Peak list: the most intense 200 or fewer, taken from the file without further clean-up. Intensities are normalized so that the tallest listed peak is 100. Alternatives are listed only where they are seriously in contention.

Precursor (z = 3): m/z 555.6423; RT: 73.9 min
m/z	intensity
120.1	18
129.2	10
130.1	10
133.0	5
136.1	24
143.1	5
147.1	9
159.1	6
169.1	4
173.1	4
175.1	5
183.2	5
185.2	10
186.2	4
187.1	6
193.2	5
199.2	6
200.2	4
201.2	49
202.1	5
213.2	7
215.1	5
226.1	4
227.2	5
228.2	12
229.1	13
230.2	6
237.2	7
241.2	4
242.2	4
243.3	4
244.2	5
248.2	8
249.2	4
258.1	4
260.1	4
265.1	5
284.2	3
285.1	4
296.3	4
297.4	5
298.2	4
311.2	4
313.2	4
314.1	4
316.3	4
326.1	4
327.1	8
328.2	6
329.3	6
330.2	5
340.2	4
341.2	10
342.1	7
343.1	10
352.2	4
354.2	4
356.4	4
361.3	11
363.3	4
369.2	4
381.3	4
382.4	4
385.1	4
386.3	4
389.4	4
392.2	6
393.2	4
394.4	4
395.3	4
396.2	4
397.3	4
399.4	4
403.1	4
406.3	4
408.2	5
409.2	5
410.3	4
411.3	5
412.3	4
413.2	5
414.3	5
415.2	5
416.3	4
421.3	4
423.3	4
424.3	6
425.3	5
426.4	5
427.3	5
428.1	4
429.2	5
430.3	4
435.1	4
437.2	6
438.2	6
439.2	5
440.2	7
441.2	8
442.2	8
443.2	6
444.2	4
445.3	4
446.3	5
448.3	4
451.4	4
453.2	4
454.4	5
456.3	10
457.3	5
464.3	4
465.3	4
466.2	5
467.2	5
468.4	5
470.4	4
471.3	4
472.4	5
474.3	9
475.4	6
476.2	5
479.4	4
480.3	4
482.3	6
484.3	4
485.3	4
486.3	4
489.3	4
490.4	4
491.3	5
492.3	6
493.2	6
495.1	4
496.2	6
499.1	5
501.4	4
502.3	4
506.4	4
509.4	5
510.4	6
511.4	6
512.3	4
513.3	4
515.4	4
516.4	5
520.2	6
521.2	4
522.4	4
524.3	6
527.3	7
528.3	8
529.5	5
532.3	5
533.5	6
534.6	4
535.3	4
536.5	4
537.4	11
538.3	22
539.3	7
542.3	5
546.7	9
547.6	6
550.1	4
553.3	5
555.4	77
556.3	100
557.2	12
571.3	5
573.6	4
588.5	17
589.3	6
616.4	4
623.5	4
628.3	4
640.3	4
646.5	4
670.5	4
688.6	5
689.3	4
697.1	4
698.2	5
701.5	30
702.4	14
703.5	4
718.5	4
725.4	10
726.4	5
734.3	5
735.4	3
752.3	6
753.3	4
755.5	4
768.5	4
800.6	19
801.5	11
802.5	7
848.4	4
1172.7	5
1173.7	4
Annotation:
147.1	y1
248.2	y2
361.3	y3
474.3	y4
588.5	y5
701.5	y6
800.6	y7
1172.7	y11
229.1	b2
392.2	b3
493.2	b4
752.3	b7
130.1	y1-NH3
456.3	y4-H2O
201.2	a2
136.1	imm. Y
589.3	y5 13C
702.4	y6 13C
801.5	y7 13C
1173.7	y11 13C
Sequence: DIYTGDSLVINLITK (secure)
PTMs: none; Chemical formula: C75H125N17O25; Precursor mass error: +1.1 ppm; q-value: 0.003; Protein: Proteasome subunit beta (A0A913YS72); Residues: 176-190; Taxon: Exaiptasia diaphana; Neutral mass: 1663.905 Da

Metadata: Source organism: Exaiptasia diaphana. Conditions of this sample: material: host tissue fraction (symbionts removed). The sample was digested using trypsin. Spectra from Orbitrap Fusion Lumos, fragmentation method HCD. Fragment masses are of low resolution, good to about 0.5 m/z.